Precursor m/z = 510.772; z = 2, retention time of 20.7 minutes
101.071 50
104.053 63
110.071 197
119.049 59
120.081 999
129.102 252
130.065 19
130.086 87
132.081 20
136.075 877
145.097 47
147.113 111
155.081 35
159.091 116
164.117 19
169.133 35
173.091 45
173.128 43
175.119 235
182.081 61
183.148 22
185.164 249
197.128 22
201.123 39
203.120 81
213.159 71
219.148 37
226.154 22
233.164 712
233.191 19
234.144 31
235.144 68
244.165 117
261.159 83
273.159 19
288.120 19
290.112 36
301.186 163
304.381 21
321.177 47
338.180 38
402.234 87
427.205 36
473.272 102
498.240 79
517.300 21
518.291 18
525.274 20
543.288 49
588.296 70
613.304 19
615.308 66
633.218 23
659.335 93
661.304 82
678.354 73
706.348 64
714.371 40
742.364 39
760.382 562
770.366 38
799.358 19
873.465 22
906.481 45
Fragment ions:
y1 147.113
y2 244.165
y3 301.186
y4 402.234
y5 473.272
y6 588.296
y7 659.335
y8 760.382
y9 873.465
b2 261.159
y1-H2O 129.102
y1-NH3 130.086
y2-H2O 226.154
y8-H2O 742.364
a2 233.164
internal-TA-CO 145.097
internal-GP 155.081
internal-TA 173.091
internal-TAD 288.120
imm(F) 120.081
Interpretation: FITADATGPK
Conf.: firm
Alternative assignments: none
Modified residues: none; Elemental formula: C46H73N11O15; Calculated monoisotopic mass: 1019.5288 Da; Cleavages seen: 9 of 9; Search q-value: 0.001; Measured neutral mass: 1019.529 Da; Specificity: one end was not made by the enzyme

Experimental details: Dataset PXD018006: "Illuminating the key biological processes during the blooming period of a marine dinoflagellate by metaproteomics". The sample was prepared from Prorocentrum donghaiense. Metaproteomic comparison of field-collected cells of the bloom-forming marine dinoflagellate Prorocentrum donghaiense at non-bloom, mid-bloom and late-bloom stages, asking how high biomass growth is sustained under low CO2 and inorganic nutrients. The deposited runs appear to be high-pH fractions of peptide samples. Sample details: material: cells (field phytoplankton); setting: coastal sea, dinoflagellate bloom area; extract: tryptic peptides, high-pH reversed-phase fraction. The protease here was trypsin. Mass spectrometer Q Exactive HF, fragmentation HCD.